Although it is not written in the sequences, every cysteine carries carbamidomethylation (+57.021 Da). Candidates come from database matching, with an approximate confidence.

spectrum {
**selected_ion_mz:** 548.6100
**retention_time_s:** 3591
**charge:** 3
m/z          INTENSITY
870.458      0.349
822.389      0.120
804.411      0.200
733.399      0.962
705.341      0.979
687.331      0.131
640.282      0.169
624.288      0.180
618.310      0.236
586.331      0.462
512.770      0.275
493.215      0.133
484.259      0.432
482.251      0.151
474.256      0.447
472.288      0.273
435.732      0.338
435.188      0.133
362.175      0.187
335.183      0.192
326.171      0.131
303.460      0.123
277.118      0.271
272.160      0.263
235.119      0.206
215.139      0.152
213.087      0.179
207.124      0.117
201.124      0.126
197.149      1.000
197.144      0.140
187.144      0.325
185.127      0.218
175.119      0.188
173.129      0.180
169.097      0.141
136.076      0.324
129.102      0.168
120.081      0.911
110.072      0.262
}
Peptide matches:
- TLM(ox)MFVTVSGSPTEK - 0.80
- TLMM(ox)FVTVSGSPTEK - 0.10
The peaks do not settle the modification site.
Annotated peaks for the leading candidate:
ion	m/z
y7	705.341
imm F	120.081
y4	474.256
a2	187.144
y6	618.310
y8	804.411
b3	362.175
b5	640.282
y1-H2O	129.102
b2	215.139
b4	493.215
y7-H2O	687.331
b7-H2O	822.389

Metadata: The biological source of the sample is Homo sapiens. Enzymatic digestion was performed using trypsin. Fragmentation type: HCD.